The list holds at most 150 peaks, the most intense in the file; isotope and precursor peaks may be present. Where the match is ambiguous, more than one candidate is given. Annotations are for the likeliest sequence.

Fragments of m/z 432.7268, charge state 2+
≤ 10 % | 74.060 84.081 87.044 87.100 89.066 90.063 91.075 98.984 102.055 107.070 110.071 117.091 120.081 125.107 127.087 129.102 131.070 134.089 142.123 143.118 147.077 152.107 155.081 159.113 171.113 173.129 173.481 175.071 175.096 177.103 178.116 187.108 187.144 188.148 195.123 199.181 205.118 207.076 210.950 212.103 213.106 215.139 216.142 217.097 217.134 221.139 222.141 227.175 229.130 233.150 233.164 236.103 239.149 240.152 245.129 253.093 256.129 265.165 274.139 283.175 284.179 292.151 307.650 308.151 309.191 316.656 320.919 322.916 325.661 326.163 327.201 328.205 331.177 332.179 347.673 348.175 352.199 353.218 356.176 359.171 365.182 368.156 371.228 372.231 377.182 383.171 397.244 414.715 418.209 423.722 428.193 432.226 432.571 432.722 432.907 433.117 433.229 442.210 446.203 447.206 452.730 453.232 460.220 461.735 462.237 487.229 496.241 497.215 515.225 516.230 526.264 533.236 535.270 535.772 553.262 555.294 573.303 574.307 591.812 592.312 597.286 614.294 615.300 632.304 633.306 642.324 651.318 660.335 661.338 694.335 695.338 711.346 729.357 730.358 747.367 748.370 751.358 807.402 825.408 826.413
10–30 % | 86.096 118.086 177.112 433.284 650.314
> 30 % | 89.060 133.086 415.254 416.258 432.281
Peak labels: 74.060 Imm-T, 86.096 Imm-L/I, 87.100 Imm-L/I 13C, 118.086 y1, 120.081 Imm-F, 187.108 y2-H2O, 187.144 a2, 188.148 a2 13C, 205.118 y2, 212.103 int(PGG), 213.106 int(PGG) 13C, 215.139 b2, 216.142 b2 13C, 256.129 int(TPG), 274.139 y3-H2O, 292.151 y3, 359.171 int(PGGF), 423.722 prec-H2O 2+, 446.203 int(PGGFS), 447.206 int(PGGFS) 13C, 496.241 y5, 533.236 int(PGGFSS), 553.262 y6, 555.294 b6-H2O, 573.303 b6, 574.307 b6 13C, 632.304 y7-H2O, 633.306 y7-H2O 13C, 642.324 b7-H2O, 650.314 y7, 651.318 y7 13C, 660.335 b7, 661.338 b7 13C, 729.357 b8-H2O, 730.358 b8-H2O 13C, 747.367 b8, 748.370 b8 13C, 751.358 y8
Suggested sequence: ITPGGFSSV
Confidence: 0.99
PTMs: none; Chemical formula: C39H61N9O13; Calculated monoisotopic mass: 863.4389 Da; Precursor mass error: +0.2 ppm; Share of listed intensity explained: 20%; Backbone bonds with an ion: 7 of 8; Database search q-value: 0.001; Protein: Splicing factor 3B subunit 2 (SF3B2, Q13435); Residues: 746-754; Protein's organism: Homo sapiens; Observed mass: 863.439 Da; Order not fixed by the main ion series: G5-F6

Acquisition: This sample is of Homo sapiens origin. Sample conditions: run type: fraction series; strain: SK-N-MC expressing HLA-A*02:01; material: cells; health: Ewing sarcoma; treatment: interferon gamma; dose: 100 IU/mL; time: 24 h; extract: HLA class I peptides (bb7.2 immunoprecipitation); fraction: 6. These peptides were analyzed without prior protease digestion. Spectra were recorded on Orbitrap Fusion using HCD fragmentation.